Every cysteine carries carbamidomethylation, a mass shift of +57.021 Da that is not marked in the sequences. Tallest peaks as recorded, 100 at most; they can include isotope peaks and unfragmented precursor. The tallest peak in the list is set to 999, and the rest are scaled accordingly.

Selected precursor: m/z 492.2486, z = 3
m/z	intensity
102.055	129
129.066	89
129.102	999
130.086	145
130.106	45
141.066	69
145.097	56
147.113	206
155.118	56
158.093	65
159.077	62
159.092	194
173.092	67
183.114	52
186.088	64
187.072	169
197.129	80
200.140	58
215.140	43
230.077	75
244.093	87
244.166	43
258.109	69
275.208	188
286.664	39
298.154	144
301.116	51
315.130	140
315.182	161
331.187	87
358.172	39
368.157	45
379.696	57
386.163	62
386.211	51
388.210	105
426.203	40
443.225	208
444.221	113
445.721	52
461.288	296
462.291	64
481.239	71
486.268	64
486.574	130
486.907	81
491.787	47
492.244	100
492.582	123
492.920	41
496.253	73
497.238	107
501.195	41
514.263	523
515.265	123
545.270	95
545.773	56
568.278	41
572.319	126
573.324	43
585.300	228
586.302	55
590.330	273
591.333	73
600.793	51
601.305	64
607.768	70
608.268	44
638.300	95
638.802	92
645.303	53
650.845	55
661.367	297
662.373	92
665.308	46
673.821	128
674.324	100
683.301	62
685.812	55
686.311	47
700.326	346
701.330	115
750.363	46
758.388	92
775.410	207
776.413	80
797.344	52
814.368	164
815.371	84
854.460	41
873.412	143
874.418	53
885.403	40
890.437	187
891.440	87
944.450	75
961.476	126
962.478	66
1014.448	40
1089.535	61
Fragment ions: 147.113 -> y1 +K; 275.208 -> y2 +K; 461.288 -> y3 +W; 590.330 -> y4 +E; 661.367 -> y5 +A; 331.187 -> y5++; 775.410 -> y6 +N; 388.210 -> y6++; 890.437 -> y7 +D; 445.721 -> y7++; 961.476 -> y8 +A; 481.239 -> y8++; 1089.535 -> y10 +GA; 545.270 -> y10++; 638.300 -> y12++ +GE; 673.821 -> y13++ +A; 200.140 -> b2 +KA; 443.225 -> b5 +GEG; 514.263 -> b6 +A; 585.300 -> b7 +A; 700.326 -> b8 +D; 814.368 -> b9 +N; 885.403 -> b10 +A; 1014.448 -> b11 +E; 129.102 -> y1-H2O; 130.086 -> y1-NH3; 572.319 -> y4-H2O; 286.664 -> y4-H2O++; 758.388 -> y6-NH3; 379.696 -> y6-NH3++; 873.412 -> y7-NH3; 944.450 -> y8-NH3; 665.308 -> y13-NH3++; 183.114 -> b2-NH3; 426.203 -> b5-NH3; 496.253 -> b6-H2O; 497.238 -> b6-NH3; 568.278 -> b7-NH3; 683.301 -> b8-NH3; 797.344 -> b9-NH3; 486.268 -> a6; 486.574 -> prec-NH3+++; 492.244 -> prec+++; 129.066 -> AG internal; 158.093 -> NA-CO internal; 159.077 -> GE-CO internal; 186.088 -> NA internal; 187.072 -> GE internal; 230.077 -> DN internal; 244.093 -> GEG internal; 258.109 -> AGE internal; 301.116 -> ADN internal; 315.130 -> NAE internal; 315.182 -> WK internal; 444.221 -> EWK internal; 515.265 -> AEWK internal; 102.055 -> E immonium; 159.092 -> W immonium; 130.106 -> y1-H2O iso1; 462.291 -> y3 iso1; 486.907 -> prec-NH3+++ iso1; 492.582 -> prec+++ iso1; 492.920 -> prec+++ iso2; 545.773 -> y10++ iso1; 573.324 -> y4-H2O iso1; 586.302 -> b7 iso1; 591.333 -> y4 iso1; 638.802 -> y12++ iso1; 662.373 -> y5 iso1; 674.324 -> y13++ iso1; 701.330 -> b8 iso1; 776.413 -> y6 iso1; 815.371 -> b9 iso1; 874.418 -> y7-NH3 iso1; 891.440 -> y7 iso1; 962.478 -> y8 iso1
Match: KAGEGAADNAEWKK (near certain, 99%)
Modified residues: none; Formula: C63H99N19O22; Explained intensity: 87%; Bonds covered: 12 of 13; Order not shown by the fragments: G3-E4

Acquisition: The sample under study is from Drosophila melanogaster. The sample: material: third instar larvae; genotype: mef2-Gal4 > UAS-Nep4A::roGFP (muscle overexpression of GFP-tagged Nep4); treatment: bait: Nep4A::roGFP; extract: anti-GFP pull-down, on-bead tryptic digest. Digest: trypsin. Data acquired on Q Exactive.